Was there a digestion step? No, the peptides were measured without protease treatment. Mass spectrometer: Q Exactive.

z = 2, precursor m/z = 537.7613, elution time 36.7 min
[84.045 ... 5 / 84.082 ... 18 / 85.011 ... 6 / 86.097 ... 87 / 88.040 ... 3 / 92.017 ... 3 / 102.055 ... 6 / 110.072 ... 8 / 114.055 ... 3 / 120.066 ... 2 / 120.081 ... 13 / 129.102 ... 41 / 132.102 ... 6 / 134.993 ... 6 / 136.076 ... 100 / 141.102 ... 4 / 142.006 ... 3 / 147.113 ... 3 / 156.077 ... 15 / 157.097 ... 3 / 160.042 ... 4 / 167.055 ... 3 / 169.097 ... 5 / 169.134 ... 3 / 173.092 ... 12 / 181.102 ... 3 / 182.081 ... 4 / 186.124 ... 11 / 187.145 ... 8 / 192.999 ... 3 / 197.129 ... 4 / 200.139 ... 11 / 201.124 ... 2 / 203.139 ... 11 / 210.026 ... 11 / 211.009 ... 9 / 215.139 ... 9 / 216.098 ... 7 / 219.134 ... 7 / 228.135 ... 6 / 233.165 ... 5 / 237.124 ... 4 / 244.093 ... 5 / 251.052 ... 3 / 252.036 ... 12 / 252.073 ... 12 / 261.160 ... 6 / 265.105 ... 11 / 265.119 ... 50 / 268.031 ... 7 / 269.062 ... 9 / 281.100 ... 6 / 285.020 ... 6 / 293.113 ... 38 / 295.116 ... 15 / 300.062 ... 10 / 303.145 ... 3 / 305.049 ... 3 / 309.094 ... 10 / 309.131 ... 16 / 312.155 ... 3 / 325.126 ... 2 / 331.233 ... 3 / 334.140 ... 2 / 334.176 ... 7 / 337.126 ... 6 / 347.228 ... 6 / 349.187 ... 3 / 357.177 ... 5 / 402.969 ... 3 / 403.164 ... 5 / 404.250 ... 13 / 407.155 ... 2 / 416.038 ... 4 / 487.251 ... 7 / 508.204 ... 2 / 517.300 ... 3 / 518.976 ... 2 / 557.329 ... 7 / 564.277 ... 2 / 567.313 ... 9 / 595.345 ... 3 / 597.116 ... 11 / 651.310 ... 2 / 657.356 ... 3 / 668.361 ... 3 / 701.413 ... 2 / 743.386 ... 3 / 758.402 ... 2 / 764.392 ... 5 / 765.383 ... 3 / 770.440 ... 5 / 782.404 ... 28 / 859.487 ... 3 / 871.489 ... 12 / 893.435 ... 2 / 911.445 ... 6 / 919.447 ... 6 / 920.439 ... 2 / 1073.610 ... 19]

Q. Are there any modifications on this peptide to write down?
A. No, there is none to report.

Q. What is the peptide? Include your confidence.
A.
1. YENTYGKSL (confidence 99%)

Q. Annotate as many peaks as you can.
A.
imm. E-H2O: 84.045
imm. K-NH3: 84.082
imm. L/I: 86.097
imm. E: 102.055
y1: 132.102
imm. Y: 136.076
int(GK): 186.124
y2-H2O: 201.124
int(NT): 216.098
y2: 219.134
int(EN): 244.093
a2: 265.119
b2: 293.113
y3: 347.228
int(YGK): 349.187
y4: 404.250
b3: 407.155
b4: 508.204
y5: 567.313
y6: 668.361
y7-H2O: 764.392
y7-NH3: 765.383
y7: 782.404
y8-H2O: 893.435
y8: 911.445

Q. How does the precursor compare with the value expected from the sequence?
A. theoretical_mz=537.7587; error=+4.7 ppm.

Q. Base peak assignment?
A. The signal at m/z 136.076 corresponds to imm. Y, namely the immonium ion of tyrosine.

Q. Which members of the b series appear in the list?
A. b2, b3 and b4.